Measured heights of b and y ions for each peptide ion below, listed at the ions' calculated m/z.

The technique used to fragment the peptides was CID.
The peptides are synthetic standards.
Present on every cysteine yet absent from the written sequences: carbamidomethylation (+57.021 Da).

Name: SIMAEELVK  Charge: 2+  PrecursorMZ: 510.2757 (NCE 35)
147.113 1 y1
201.123 22 b2
246.181 2 y2
332.164 7 b3
359.265 1 y3
403.201 4 b4
410.218 22 y7(2+)
466.760 1 y8(2+)
488.308 3 y4
532.244 1 b5
617.350 9 y5
661.286 1 b6
688.388 25 y6
774.370 2 b7
819.428 100 y7
873.439 6 b8

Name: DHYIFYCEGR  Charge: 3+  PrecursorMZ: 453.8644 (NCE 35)
175.119 10 y1
181.095 3 y3(2+)
232.140 16 y2
253.093 26 b2
261.110 30 y4(2+)
265.124 3 b4(2+)
338.658 21 b5(2+)
342.642 72 y5(2+)
361.183 71 y3
416.156 40 b3
416.176 40 y6(2+)
420.190 75 b6(2+)
500.205 99 b7(2+)
521.214 100 y4
529.241 49 b4
564.726 17 b8(2+)
622.779 20 y9(2+)
676.309 84 b5
684.277 41 y5
831.345 1 y6
839.372 19 b6
999.403 1 b7

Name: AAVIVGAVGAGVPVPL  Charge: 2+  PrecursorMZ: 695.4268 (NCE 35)
229.155 52 y2
242.150 5 b3
328.223 1 y3
355.234 6 b4
425.276 36 y4
454.302 7 b5
511.324 5 b6
524.344 12 y5
581.366 87 y6
582.361 67 b7
652.403 20 y7
681.429 52 b8
709.424 43 y8
738.451 11 b9
808.493 30 y9
809.488 34 b10
866.509 17 b11
879.530 5 y10
936.551 16 y11
965.578 67 b12
1035.620 11 y12
1062.631 4 b13
1148.704 6 y13
1161.699 100 b14
1258.752 2 b15

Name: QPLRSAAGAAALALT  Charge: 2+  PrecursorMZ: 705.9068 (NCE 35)
226.119 1 b2
233.150 2 y2
304.187 2 y3
339.203 1 b3
391.219 1 b8(2+)
417.271 3 y4
462.257 1 b10(2+)
488.308 4 y5
495.304 3 b4
497.775 10 b11(2+)
536.809 1 y12(2+)
554.317 31 b12(2+)
559.345 5 y6
589.836 100 b13(2+)
593.351 1 y13(2+)
630.382 1 y7
641.878 1 y14(2+)
646.378 52 b14(2+)
653.373 3 b6
687.404 10 y8
724.410 5 b7
758.441 3 y9
781.432 1 b8
829.478 1 y10
852.469 8 b9
916.510 1 y11
923.506 7 b10
994.543 6 b11
1072.611 1 y12
1107.627 8 b12
1178.664 6 b13
1185.695 1 y13

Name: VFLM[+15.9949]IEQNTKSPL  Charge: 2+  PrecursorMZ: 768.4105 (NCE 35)
229.155 22 y2
247.144 2 b2
316.187 17 y3
330.190 1 y6(2+)
360.228 2 b3
394.219 1 y7(2+)
444.282 8 y4
507.264 4 b4
515.282 1 y9(2+)
545.329 4 y5
588.800 2 y10(2+)
610.821 3 b10(2+)
620.348 7 b5
645.342 23 y11(2+)
654.337 8 b11(2+)
659.372 8 y6
718.876 2 y12(2+)
749.390 6 b6
787.431 3 y7
877.449 6 b7
916.473 9 y8
991.492 5 b8
1029.557 6 y9
1092.539 11 b9
1176.593 4 y10
1220.634 33 b10
1289.677 8 y11
1307.666 100 b11
1404.719 1 b12
1436.745 1 y12

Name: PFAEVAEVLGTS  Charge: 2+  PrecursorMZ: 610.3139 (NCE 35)
207.098 15 y2
245.128 6 b2
264.119 15 y3
316.166 6 b3
377.203 48 y4
445.208 15 b4
476.271 78 y5
544.277 57 b5
615.314 12 b6
676.351 24 y7
744.356 80 b7
775.420 8 y8
843.425 100 b8
904.462 15 y9
956.509 69 b9
975.499 2 y10
1013.530 49 b10
1114.578 4 b11
1122.568 1 y11

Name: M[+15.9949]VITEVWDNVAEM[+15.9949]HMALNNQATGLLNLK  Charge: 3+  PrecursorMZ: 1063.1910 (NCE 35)
329.218 1 y6(2+)
360.195 12 b3
374.240 3 y3
415.261 1 y8(2+)
461.243 3 b4
479.290 1 y9(2+)
487.324 4 y4
536.311 3 y10(2+)
590.285 6 b5
593.333 3 y11(2+)
600.408 3 y5
657.429 5 y6
685.394 1 y13(2+)
689.354 13 b6
750.914 5 y14(2+)
758.477 8 y7
819.443 8 y15(2+)
829.514 8 y8
844.376 2 b14(2+)
875.433 7 b7
892.961 10 y16(2+)
909.897 6 b15(2+)
945.415 7 b16(2+)
957.573 29 y9
990.460 11 b8
993.001 15 y18(2+)
1001.957 8 b17(2+)
1042.535 24 y19(2+)
1099.556 19 y20(2+)
1104.503 6 b9
1116.000 5 b19(2+)
1157.070 21 y21(2+)
1180.029 11 b20(2+)
1185.659 9 y11
1203.571 8 b10
1215.548 3 b21(2+)
1250.110 100 y22(2+)
1266.072 3 b22(2+)
1274.609 7 b11
1298.743 6 y12
1299.644 50 y23(2+)
1351.125 6 b24(2+)
1364.165 27 y24(2+)
1369.780 5 y13
1407.667 8 b25(2+)
1464.688 3 b26(2+)
1500.820 7 y14
1521.230 3 b27(2+)
1637.879 2 y15
1784.915 1 y16
1818.786 1 b15

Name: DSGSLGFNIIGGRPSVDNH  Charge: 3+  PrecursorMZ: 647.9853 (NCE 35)
193.077 1 y3(2+)
203.066 1 b2
260.088 1 b3
270.120 2 y2
286.127 1 y5(2+)
334.654 1 y6(2+)
347.120 4 b4
385.147 1 y3
412.704 1 y7(2+)
441.215 3 y8(2+)
460.204 7 b5
469.726 15 y9(2+)
484.215 1 y4
517.225 4 b6
526.268 18 y10(2+)
571.247 1 y5
582.810 2 y11(2+)
637.828 5 b13(2+)
639.831 5 y12(2+)
664.294 2 b7
668.300 8 y6
686.354 1 b14(2+)
713.365 20 y13(2+)
729.870 1 b15(2+)
741.876 100 y14(2+)
778.337 1 b8
779.405 1 b16(2+)
798.418 32 y15(2+)
824.401 1 y7
836.918 2 b17(2+)
841.934 8 y16(2+)
870.445 20 y17(2+)
881.422 1 y8
891.421 2 b9
893.940 1 b18(2+)
938.444 2 y9
1004.505 2 b10
1051.528 1 y10
1061.526 1 b11
1118.548 1 b12
1164.612 1 y11
1274.649 1 b13
1278.655 1 y12
1672.829 1 b17

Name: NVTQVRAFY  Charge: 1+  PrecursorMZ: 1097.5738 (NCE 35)
315.166 1 b3
329.150 2 y2
400.187 2 y3
443.225 10 b4
542.293 21 b5
556.288 13 y4
655.356 16 y5
698.394 84 b6
769.432 29 b7
783.415 15 y6
884.462 15 y7
916.500 100 b8
983.531 13 y8

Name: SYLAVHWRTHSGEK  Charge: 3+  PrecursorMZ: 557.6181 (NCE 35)
251.103 12 b2
276.155 1 y2
279.138 1 y5(2+)
333.177 1 y3
336.179 1 b6(2+)
364.187 4 b3
407.712 1 y7(2+)
420.209 1 y4
429.219 1 b7(2+)
435.224 2 b4
500.752 9 y8(2+)
534.292 1 b5
569.281 7 y9(2+)
618.815 19 y10(2+)
626.323 1 b10(2+)
654.334 27 y11(2+)
658.315 1 y6
669.839 1 b11(2+)
671.351 2 b6
710.876 100 y12(2+)
762.871 9 b13(2+)
792.408 1 y13(2+)
857.430 1 b7
1000.496 1 y8
1013.532 1 b8
1114.579 1 b9
1137.555 1 y9

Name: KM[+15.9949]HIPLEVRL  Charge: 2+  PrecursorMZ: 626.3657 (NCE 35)
276.138 6 b2
288.203 3 y2
312.170 1 b5(2+)
363.729 1 y6(2+)
387.271 26 y3
413.197 3 b3
420.271 3 y7(2+)
433.234 1 b7(2+)
482.768 3 b8(2+)
488.801 6 y8(2+)
516.314 3 y4
526.281 39 b4
560.818 12 b9(2+)
562.318 57 y9(2+)
726.451 100 y6
736.417 1 b6
839.535 15 y7
865.460 14 b7
964.528 1 b8
976.594 29 y8
1120.630 1 b9
1123.629 4 y9

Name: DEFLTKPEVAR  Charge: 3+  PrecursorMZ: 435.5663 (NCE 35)
173.116 1 y3(2+)
175.119 1 y1
245.077 17 b2
246.156 2 y2
286.164 8 y5(2+)
345.224 1 y3
350.211 4 y6(2+)
367.690 3 b6(2+)
392.145 8 b3
400.735 14 y7(2+)
416.216 1 b7(2+)
457.277 21 y8(2+)
474.267 1 y4
480.737 1 b8(2+)
505.229 4 b4
530.811 100 y9(2+)
571.320 4 y5
595.332 1 y10(2+)
606.277 2 b5
699.415 1 y6
734.372 2 b6
800.462 1 y7
960.467 1 b8
1060.615 1 y9